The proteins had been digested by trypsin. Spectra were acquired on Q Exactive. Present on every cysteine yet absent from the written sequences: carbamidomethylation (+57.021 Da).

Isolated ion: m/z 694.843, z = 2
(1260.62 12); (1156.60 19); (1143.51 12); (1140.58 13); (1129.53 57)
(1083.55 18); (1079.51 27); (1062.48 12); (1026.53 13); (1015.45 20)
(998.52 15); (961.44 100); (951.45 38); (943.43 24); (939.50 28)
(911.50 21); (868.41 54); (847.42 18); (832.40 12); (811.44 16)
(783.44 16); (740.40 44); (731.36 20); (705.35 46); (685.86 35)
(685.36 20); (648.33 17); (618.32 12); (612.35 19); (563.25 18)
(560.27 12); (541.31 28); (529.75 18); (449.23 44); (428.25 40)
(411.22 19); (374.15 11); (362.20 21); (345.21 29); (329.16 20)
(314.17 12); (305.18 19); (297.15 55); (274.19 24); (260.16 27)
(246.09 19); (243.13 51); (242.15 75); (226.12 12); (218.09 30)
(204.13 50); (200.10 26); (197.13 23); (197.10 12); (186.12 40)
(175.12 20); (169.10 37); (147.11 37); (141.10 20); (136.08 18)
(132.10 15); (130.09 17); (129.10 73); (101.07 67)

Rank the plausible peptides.
* KDKTEETEPAQI - 90%

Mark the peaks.
b8 961.44
y2-H2O 242.15
imm Q 101.07
b10 1129.53
internal-PAQ 297.15
y2-NH3 243.13
y4 428.25
y2 260.16
b8-H2O 943.43
b6 731.36
y4-NH3 411.22
b9²⁺ 529.75
y1 132.10
y11 1260.62
y3-NH3 314.17
b7 832.40
b2-H2O 226.12

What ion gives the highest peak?
That peak, m/z 961.44, is b8: the first 8 residues (KDKTEETE), charge 1+.